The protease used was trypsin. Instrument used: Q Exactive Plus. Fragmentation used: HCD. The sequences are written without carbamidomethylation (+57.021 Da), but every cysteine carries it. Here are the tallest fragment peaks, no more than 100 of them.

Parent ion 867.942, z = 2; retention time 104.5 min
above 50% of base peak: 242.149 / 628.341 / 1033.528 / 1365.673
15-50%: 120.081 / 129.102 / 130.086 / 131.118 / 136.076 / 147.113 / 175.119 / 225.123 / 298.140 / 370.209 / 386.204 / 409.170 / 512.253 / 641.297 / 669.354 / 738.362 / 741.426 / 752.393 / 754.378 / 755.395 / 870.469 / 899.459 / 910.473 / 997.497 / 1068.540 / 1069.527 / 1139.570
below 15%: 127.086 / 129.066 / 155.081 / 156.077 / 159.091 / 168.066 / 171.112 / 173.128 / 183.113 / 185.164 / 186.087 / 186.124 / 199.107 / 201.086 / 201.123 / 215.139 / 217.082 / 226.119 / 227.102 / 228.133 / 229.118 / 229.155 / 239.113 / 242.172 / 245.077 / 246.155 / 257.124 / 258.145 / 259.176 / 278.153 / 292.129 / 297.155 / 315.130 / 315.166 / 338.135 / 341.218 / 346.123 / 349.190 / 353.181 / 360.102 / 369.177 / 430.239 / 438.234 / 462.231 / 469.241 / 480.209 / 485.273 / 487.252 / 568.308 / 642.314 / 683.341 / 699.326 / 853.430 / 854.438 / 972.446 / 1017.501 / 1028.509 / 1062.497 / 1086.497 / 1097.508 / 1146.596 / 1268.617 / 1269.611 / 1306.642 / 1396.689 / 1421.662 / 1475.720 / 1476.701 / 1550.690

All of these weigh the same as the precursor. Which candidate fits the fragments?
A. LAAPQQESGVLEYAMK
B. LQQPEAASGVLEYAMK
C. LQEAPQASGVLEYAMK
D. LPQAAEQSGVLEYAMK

Answer: B
Matched ions (b and y): 8 for A, 15 for B, 10 for C and 9 for D.

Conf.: 99%
Matched peaks: 242.149 = b2; 1365.673 = y13; 129.102 = y1-H2O; 738.362 = y14-H2O++; 997.497 = y9; 370.209 = b3; 136.076 = Imm-Y; 754.378 = y6; 1068.540 = y10; 147.113 = y1; 225.123 = b2-NH3; 512.253 = y4; 1139.570 = y11; 910.473 = y8; 641.297 = y5; 298.140 = internal PEA; 130.086 = y1-NH3; 1476.701 = y14-NH3; 683.341 = y13++; 353.181 = b3-NH3; 349.190 = y3; 315.166 = internal ASGV; 369.177 = internal PEAA; 1269.611 = y12 M+1; 278.153 = y2; 1475.720 = y14-H2O; 1268.617 = y12